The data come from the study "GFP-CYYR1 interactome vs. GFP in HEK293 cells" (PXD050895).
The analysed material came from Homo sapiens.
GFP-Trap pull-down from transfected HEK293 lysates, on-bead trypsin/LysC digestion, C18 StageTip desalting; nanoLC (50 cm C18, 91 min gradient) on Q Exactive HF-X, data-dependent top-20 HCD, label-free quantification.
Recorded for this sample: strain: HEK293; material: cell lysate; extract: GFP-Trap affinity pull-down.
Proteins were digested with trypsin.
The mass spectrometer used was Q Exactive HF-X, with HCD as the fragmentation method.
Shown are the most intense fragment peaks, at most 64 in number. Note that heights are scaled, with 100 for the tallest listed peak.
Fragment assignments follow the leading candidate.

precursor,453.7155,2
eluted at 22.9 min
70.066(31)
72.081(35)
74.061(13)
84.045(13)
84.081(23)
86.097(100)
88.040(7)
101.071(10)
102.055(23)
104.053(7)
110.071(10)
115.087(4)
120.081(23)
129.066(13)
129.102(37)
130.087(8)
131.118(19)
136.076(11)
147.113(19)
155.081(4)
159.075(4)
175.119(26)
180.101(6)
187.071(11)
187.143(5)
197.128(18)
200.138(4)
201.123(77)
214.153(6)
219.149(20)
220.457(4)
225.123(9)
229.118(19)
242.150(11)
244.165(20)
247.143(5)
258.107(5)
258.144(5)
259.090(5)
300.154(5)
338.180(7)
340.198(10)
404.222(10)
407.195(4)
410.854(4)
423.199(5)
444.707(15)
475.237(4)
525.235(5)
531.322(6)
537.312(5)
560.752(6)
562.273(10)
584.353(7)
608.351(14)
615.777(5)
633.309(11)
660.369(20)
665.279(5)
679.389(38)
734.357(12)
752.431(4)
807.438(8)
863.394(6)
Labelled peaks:
mz,ion
147.113,y1 +K
407.195,y3 +ME
665.279,y5 +EE
242.150,b2 +QI
129.102,y1-H2O
130.087,y1-NH3
258.144,y2-H2O
225.123,b2-NH3
101.071,a1
214.153,a2
444.707,precursor-H2O²⁺
84.045,Imm-E-H2O
84.081,Imm-K-NH3
86.097,Imm-L/I
102.055,Imm-E
104.053,Imm-M
Top candidate: QIEEMEK (60%)
Precursor neutral mass: 905.416 Da